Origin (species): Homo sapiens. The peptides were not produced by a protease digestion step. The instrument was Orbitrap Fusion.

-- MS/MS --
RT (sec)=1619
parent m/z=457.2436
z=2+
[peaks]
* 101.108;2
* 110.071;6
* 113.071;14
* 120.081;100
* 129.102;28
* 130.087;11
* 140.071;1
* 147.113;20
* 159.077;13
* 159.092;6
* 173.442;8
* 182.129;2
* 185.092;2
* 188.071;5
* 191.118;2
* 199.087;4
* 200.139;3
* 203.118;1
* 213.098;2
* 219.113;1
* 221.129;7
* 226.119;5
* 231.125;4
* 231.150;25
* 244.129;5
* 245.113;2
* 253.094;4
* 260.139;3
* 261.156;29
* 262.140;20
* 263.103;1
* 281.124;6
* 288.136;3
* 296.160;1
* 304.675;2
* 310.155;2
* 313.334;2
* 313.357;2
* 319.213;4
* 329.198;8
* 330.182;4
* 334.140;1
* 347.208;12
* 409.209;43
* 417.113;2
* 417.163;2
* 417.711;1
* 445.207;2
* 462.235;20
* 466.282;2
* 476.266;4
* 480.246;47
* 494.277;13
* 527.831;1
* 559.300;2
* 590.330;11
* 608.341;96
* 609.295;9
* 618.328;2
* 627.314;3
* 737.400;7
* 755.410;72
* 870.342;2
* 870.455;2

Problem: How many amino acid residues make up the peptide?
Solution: Residues: 8.

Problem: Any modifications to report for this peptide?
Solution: No, none.

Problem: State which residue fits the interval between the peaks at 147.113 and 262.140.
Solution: The difference is 115.027, which corresponds to aspartate (D), residue mass 115.027.

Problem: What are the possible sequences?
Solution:
1. GTFKAFDK (99%)

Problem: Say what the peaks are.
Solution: [(101.108, "immonium K"), (120.081, "immonium F"), (129.102, "y1-H2O"), (130.087, "y1-NH3"), (147.113, "y1"), (159.077, "b2"), (191.118, "int AF-CO"), (200.139, "int KA"), (219.113, "int AF"), (244.129, "y2-H2O"), (245.113, "y2-NH3"), (262.140, "y2"), (263.103, "int FD"), (288.136, "b3-H2O"), (296.160, "y5-NH3++"), (304.675, "y5++"), (334.140, "int AFD"), (347.208, "int FKA"), (409.209, "y3"), (462.235, "y4-H2O"), (480.246, "y4"), (494.277, "int FKAF"), (590.330, "y5-H2O"), (608.341, "y5"), (737.400, "y6-H2O"), (755.410, "y6")]